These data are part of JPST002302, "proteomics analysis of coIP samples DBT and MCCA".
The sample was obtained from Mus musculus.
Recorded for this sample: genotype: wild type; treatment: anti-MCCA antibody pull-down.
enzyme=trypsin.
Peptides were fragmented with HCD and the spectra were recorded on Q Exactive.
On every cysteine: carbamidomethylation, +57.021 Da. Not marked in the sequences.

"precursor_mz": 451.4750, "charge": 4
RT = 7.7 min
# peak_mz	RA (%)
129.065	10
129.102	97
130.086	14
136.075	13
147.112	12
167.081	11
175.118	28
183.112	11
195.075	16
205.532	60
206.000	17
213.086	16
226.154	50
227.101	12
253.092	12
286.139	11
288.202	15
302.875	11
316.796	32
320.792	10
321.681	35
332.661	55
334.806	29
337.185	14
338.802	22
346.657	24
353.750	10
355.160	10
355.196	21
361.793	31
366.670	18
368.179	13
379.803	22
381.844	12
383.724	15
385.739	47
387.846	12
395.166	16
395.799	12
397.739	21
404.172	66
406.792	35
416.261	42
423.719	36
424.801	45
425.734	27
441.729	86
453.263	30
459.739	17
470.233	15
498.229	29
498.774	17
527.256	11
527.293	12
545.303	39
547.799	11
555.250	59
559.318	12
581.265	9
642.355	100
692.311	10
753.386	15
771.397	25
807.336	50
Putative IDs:
  (+26.02)-RGEEGHDPKEPEQLR	0.85
  something unlisted	0.15
Monoisotopic mass: 1801.8707 Da
Mass error: +0.1 ppm
Backbone bonds with an ion: 10 of 14
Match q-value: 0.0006
Observed mass: 1801.871 Da
Residues whose order the peaks leave open: R1-E4, P8-K9
What each peak is:
  642.355 y(5)
  404.172 b(7)++
  555.250 b(5)
  807.336 b(7)
  226.154 internal PK
  416.261 y(3)
  545.303 y(4)
  321.681 y(5)++
  498.229 b(4)
  175.118 y(1)
  771.397 y(6)
  346.657 b(6)++
  355.196 internal PKE
  498.774 y(8)++
  213.086 internal DP
  395.166 b(7)-H2O++
  288.202 y(2)
  753.386 y(6)-H2O
  470.233 a(4)
  337.185 internal PKE-H2O
  387.846 b(10)+++
  527.293 y(4)-H2O
  227.101 internal EP
  253.092 internal HD
  527.256 a(5)
  692.311 b(6)
  355.160 internal PEQ
  581.265 b(10)++